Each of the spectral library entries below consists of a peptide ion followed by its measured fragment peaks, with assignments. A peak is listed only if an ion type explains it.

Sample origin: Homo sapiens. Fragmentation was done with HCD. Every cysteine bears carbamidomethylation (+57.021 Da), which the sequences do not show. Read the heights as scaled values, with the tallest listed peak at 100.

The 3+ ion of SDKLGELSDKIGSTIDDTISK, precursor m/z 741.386
<peaks>
175.071[8] "a2"
216.135[8] "y2-H2O"
234.145[62] "y2"
300.154[13] "int(LGE)"
313.150[27] "b3-H2O"
331.161[30] "b3"
426.233[33] "b4-H2O"
444.245[67] "b4"
448.276[25] "y4"
501.265[13] "b5"
563.302[29] "y5"
593.815[8] "b11^2"
630.306[13] "b6"
678.328[32] "y6"
735.383[9] "precursor-H2O^3"
743.390[36] "b7"
791.411[25] "y7"
796.920[8] "y15^2"
889.951[31] "y17^2"
892.458[25] "y8"
945.452[26] "b9"
946.487[27] "y18^2"
1036.513[100] "y10"
1073.543[31] "b10"
1149.589[35] "y11"
</peaks>
Confidence: 0.99

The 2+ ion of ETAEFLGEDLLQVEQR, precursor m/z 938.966
<peaks>
155.081[3] "int(TA-H2O)"
158.092[2] "y1-NH3"
173.092[7] "int(TA)"
175.119[18] "y1"
201.086[25] "int(AE)"
213.087[13] "b2-H2O"
231.095[2] "b2"
233.165[4] "int(FL-CO)"
249.123[3] "int(EF-CO)"
261.160[4] "int(FL)"
277.118[9] "int(EF)"
284.123[20] "b3-H2O"
286.150[2] "y2-NH3"
300.154[2] "int(LGE)"
302.132[11] "b3"
303.177[19] "y2"
348.155[15] "int(AEF)"
390.205[2] "int(EFL)"
413.166[20] "b4-H2O"
415.187[3] "y3-NH3"
431.177[12] "b4"
432.223[15] "y3"
449.200[3] "int(TAEF)"
531.291[14] "y4"
560.234[9] "b5-H2O"
578.245[8] "b5"
642.316[6] "y5-NH3"
659.345[18] "y5"
673.309[2] "b6-H2O"
772.430[16] "y6"
885.517[27] "y7"
1000.537[22] "y8"
1129.580[15] "y9"
1168.593[3] "y10-H2O"
1169.586[3] "y10-NH3"
1186.603[100] "y10"
1299.695[40] "y11"
1446.754[22] "y12"
1575.805[2] "y13"
1646.819[3] "y14"
</peaks>
Confidence: 0.99

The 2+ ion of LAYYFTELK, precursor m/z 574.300
<peaks>
120.081[8] "imm(F)"
129.102[10] "y1-H2O"
130.086[4] "y1-NH3"
136.076[100] "imm(Y)"
147.113[9] "y1"
157.134[50] "a2"
185.129[31] "b2"
207.113[6] "int(AY-CO)"
215.139[2] "int(EL-CO)"
221.128[2] "int(FT-CO)"
231.114[4] "int(FT-H2O)"
235.107[4] "int(AY)"
242.186[3] "y2-H2O"
243.134[1] "int(EL)"
249.124[5] "int(FT)"
260.197[22] "y2"
283.145[6] "int(YF-CO)"
299.139[34] "int(YY-CO)"
311.139[6] "int(YF)"
327.134[13] "int(YY)"
344.182[6] "int(TEL)"
348.192[8] "b3"
360.156[10] "int(FTE-H2O)"
371.228[11] "y3-H2O"
378.165[11] "int(FTE)"
389.240[9] "y3"
394.176[7] "int(YFT-H2O)"
398.171[4] "int(AYY)"
412.187[6] "int(YFT)"
472.277[3] "y4-H2O"
473.238[2] "y7-H2O^2"
490.287[26] "y4"
541.230[6] "int(YFTE)"
619.349[5] "y5-H2O"
637.356[54] "y5"
782.404[3] "y6-H2O"
800.418[45] "y6"
945.473[2] "y7-H2O"
963.482[50] "y7"
1034.519[24] "y8"
</peaks>
Confidence: 0.90

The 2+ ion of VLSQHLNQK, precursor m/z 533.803
<peaks>
110.071[4] "imm(H)"
129.102[20] "y1-H2O"
130.086[3] "y1-NH3"
147.112[7] "y1"
185.164[62] "a2"
213.159[31] "b2"
258.143[6] "y2-NH3"
320.183[5] "y5^2"
353.153[5] "int(SQH)"
389.213[26] "y3"
418.721[6] "y7-H2O^2"
427.727[48] "y7^2"
466.235[6] "int(LSQH)"
484.269[30] "y8^2"
502.296[21] "y4"
639.356[35] "y5"
767.411[9] "y6"
837.414[10] "y7-NH3"
854.445[100] "y7"
967.523[7] "y8"
</peaks>
Confidence: 0.99